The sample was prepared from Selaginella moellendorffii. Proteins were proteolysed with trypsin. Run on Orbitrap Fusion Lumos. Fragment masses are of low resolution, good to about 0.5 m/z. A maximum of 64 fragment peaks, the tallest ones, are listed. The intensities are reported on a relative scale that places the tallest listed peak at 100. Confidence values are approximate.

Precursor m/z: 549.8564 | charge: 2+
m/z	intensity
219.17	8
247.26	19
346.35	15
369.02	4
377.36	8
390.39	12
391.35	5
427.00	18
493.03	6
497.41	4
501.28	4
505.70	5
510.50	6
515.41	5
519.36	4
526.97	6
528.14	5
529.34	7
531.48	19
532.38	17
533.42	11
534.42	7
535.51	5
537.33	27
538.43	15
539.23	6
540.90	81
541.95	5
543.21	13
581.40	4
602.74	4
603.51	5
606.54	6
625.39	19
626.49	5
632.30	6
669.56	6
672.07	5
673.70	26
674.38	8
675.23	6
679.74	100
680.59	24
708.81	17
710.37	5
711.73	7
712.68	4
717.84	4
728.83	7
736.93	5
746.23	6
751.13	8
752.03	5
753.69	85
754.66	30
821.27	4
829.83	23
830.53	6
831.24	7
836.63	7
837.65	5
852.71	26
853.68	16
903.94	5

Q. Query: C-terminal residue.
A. The residue is arginine (R).

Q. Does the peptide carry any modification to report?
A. None.

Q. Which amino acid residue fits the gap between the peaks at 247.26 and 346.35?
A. Peak-to-peak difference 99.09; matches valine (V), residue mass 99.07.

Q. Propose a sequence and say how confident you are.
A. FVVPLLLAAR, probability 99%

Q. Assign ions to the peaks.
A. 753.69 = y_7, 377.36 = y_7++, 852.71 = y_8, 427.00 = y_8++, 247.26 = b_2, 346.35 = b_3, 669.56 = b_6, 853.68 = b_8, 219.17 = a_2, 540.90 = precursor-H2O++, 754.66 = y_7 isotope